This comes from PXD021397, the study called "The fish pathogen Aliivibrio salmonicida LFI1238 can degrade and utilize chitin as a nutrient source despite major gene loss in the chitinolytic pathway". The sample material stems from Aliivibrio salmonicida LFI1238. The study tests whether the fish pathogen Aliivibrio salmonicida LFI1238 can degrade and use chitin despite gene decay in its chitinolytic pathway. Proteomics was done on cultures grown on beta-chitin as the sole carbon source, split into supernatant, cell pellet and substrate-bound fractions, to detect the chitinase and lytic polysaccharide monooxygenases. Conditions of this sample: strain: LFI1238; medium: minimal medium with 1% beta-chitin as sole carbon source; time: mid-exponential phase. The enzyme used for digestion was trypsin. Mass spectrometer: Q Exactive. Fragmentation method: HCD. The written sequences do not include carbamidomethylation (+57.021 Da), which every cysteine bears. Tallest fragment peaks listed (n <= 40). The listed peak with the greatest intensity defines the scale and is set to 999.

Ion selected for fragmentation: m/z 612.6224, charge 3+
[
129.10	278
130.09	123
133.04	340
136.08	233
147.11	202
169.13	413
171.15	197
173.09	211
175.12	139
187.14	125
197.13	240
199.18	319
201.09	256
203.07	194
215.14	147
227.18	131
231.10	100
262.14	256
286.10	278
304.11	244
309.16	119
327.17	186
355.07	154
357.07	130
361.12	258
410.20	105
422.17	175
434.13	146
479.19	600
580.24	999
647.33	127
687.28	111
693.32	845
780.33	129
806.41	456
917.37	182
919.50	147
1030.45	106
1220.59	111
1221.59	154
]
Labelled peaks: 147.11 (y1 +K), 262.14 (y2 +D), 422.17 (y3 +C), 479.19 (y4 +G), 580.24 (y5 +T), 693.32 (y6 +I), 806.41 (y7 +I), 919.50 (y8 +I), 201.09 (b2 +AE), 361.12 (b3 +C), 687.28 (b6 +PTQ), 917.37 (b8 +TE), 1030.45 (b9 +I), 129.10 (y1-H2O), 130.09 (y1-NH3), 231.10 (y4-H2O^2), 173.09 (a2), 187.14 (internal-IT-CO), 197.13 (internal-IT-H2O), 199.18 (internal-II-CO), 215.14 (internal-IT), 227.18 (internal-II), 309.16 (internal-PTQ-H2O), 327.17 (internal-PTQ), 434.13 (internal-TGCD), 133.04 (imm C(cam))
Top candidate: AECPTQTEIIITGCDK
ID confidence: 99%
Chemical formula: C75H126N20O29S2
Share of listed intensity explained: 73%
Bonds covered: 11 of 15
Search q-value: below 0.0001
Species: Aliivibrio salmonicida
Observed mass: 1834.845 Da
Residues the ladder does not order: A1-E2, P4-Q6, T7-E8